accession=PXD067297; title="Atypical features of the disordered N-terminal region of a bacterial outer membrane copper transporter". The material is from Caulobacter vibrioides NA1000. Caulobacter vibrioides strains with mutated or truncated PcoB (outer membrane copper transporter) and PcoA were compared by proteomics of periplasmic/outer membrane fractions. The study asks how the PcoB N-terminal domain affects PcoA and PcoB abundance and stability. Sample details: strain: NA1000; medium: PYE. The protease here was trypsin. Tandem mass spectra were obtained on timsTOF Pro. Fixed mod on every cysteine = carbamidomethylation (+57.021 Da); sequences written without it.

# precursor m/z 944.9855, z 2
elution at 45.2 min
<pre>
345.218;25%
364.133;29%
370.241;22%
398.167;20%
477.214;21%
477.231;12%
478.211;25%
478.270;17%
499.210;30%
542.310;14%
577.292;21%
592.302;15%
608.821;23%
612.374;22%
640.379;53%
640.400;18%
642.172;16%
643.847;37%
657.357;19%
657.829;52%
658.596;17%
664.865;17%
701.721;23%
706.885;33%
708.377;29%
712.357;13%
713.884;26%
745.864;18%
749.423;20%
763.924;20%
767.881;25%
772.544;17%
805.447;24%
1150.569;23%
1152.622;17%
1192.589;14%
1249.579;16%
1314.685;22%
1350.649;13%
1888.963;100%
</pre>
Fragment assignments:
364.13 y3
477.21 y4
1192.59 y11
1249.58 y12
640.38 b6
657.36 b13 2+
706.89 b14 2+
805.45 b16-NH3 2+
1888.96 parent
Shortlist:
#1 VRDVAVGPDGAIYVLTDE	55%
Measured neutral mass: 1887.956 Da